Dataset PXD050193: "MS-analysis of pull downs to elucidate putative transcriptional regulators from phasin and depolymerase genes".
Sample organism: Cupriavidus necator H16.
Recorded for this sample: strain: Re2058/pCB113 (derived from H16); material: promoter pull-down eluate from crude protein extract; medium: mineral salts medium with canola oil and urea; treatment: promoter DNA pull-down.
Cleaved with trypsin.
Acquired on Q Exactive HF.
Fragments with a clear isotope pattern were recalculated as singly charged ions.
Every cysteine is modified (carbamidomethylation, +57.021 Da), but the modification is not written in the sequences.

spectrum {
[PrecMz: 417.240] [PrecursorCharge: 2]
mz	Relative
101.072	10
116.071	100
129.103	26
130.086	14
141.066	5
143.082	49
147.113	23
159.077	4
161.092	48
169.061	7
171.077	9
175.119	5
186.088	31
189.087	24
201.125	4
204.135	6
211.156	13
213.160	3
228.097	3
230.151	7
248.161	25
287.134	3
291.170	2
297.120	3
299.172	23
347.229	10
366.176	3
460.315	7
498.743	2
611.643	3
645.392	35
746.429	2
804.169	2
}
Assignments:
* 147.113 = y1
* 248.161 = y2
* 347.229 = y3
* 460.315 = y4
* 645.392 = y6
* 189.087 = b2
* 129.103 = y1-H2O
* 130.086 = y1-NH3
* 230.151 = y2-H2O
* 171.077 = b2-H2O
* 228.097 = b3-H2O
* 161.092 = a2
* 141.066 = int. TG-H2O
* 159.077 = int. TG
* 186.088 = int. GQ
* 201.125 = int. VT
* 213.160 = int. LV
* 287.134 = int. TGQ
* 299.172 = int. GQL
* 101.072 = imm. Q
Top hit: STGQLVTK (0.99)
Monoisotopic mass: 832.4654 Da; Explained intensity: 62%; Backbone bonds with an ion: 5 of 7; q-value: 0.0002; Protein: Acetyl-CoA C-acyltransferase (H16_A1528, Q0KBG1)